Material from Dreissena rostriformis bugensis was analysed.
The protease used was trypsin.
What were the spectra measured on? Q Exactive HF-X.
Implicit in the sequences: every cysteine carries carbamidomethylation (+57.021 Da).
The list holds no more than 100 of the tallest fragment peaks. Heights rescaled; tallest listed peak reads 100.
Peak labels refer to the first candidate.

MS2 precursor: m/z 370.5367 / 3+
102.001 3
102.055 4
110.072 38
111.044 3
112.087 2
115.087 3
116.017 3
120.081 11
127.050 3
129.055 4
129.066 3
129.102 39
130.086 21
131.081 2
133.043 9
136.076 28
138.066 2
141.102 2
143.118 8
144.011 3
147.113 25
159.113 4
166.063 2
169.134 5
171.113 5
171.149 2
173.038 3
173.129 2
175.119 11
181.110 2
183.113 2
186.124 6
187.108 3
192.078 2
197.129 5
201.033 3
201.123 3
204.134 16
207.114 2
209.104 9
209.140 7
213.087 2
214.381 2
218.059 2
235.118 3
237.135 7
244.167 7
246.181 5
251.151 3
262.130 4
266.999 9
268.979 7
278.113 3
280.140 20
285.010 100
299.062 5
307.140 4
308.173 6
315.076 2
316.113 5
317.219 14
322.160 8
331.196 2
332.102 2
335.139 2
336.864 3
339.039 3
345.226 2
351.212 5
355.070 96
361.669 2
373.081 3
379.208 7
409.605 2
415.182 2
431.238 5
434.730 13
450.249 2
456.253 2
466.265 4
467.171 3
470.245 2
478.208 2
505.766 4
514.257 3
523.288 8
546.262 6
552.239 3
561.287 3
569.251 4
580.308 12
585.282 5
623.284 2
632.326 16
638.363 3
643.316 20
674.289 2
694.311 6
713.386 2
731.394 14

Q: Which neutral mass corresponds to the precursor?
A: 1108.588 Da, calculated as (m/z − 1.00728) × 3.

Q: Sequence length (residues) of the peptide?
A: 11 residues in total.

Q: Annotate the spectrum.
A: y(1) +K at 147.113, y(2) +G at 204.134, y(3) +L at 317.219, y(3)++ at 159.113, y(5) +ED at 561.287, y(6) +A at 632.326, y(7) +V at 731.394, y(8)++ +H at 434.730, y(9)++ +A at 470.245, y(10)++ +A at 505.766, b(2) +VA at 171.113, b(4) +AH at 379.208, y(1)-H2O at 129.102, y(1)-NH3 at 130.086, y(2)-H2O at 186.124, y(2)-NH3 at 187.108, y(7)-H2O at 713.386, a(2) at 143.118, a(4) at 351.212, int AAH at 280.140, int AHV at 308.173, int AED at 316.113, int VAED at 415.182, immonium E at 102.055, immonium H at 110.072

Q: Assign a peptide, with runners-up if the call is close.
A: VAAHVAEDLGK
Match probability: 0.99

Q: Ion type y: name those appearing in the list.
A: y1, y2, y3, y5, y6, y7, y8, y9 and y10.

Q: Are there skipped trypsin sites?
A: Count: 0.

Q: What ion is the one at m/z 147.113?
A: The ion observed at m/z 147.113 is y(1). It represents the last residue (K), charge 1+.

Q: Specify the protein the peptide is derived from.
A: Trifunctional enzyme subunit alpha, mitochondrial (DPMN_081024, A0A9D3Y5B5, Dreissena polymorpha), residues 599 to 609 (shared; other genes: 2).